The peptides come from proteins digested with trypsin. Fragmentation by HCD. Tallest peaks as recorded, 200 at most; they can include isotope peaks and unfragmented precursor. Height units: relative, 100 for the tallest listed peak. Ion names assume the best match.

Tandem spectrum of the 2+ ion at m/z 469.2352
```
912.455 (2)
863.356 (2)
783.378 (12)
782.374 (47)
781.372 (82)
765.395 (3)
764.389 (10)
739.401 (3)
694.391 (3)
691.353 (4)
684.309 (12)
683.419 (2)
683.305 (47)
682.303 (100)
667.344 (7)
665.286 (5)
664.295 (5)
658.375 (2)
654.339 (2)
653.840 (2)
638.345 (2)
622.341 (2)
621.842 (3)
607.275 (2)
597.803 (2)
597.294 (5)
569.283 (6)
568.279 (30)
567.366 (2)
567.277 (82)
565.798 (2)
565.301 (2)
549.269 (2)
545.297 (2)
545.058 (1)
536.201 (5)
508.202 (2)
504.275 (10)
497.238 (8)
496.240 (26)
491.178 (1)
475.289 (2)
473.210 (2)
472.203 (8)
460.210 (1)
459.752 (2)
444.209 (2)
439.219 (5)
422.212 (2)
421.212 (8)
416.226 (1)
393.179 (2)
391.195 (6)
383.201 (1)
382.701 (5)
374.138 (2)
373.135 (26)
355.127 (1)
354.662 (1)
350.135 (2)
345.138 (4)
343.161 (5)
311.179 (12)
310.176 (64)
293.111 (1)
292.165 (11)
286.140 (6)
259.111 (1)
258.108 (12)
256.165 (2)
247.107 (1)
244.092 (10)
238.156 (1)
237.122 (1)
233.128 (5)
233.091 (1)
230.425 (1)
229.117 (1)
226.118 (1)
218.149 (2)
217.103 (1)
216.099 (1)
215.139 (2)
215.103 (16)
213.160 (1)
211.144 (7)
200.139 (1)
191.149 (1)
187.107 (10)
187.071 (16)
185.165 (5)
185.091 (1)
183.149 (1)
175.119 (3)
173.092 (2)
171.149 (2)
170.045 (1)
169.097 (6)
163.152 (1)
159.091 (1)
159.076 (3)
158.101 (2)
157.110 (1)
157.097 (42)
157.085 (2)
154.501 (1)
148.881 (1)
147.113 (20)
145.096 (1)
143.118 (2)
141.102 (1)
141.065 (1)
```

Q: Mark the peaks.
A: 147.11 (y1); 310.18 (y2); 439.22 (y3); 496.24 (y4); 567.28 (y5); 682.30 (y6); 781.37 (y7); 157.10 (b2); 256.17 (b3); 292.17 (y2-18); 421.21 (y3-18); 549.27 (y5-18); 664.30 (y6-18); 238.16 (b3-18); 159.08 (internal DA-28); 187.07 (internal DA); 187.11 (internal VD-28); 215.10 (internal VD); 244.09 (internal DAG); 258.11 (internal AGE); 286.14 (internal VDA); 293.11 (internal EY); 343.16 (internal VDAG); 350.14 (internal GEY); 373.14 (internal DAGE); 158.10 (b2 M+1); 259.11 (internal AGE M+1); 311.18 (y2 M+1); 374.14 (internal DAGE M+1); 422.21 (y3-18 M+1); 568.28 (y5 M+1); 569.28 (y5 M+2); 683.31 (y6 M+1); 684.31 (y6 M+2); 782.37 (y7 M+1); 783.38 (y7 M+2)

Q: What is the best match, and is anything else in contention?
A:
#1 GVVDAGEYK (prob. 99%)

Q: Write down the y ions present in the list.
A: y1, y2, y3, y4, y5, y6 and y7.

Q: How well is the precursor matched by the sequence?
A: The error is +0.6 ppm, given a calculated m/z of 469.2349.

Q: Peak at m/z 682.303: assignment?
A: m/z 682.303 is labelled y6, which refers to the last 6 residues (DAGEYK), charge 1+.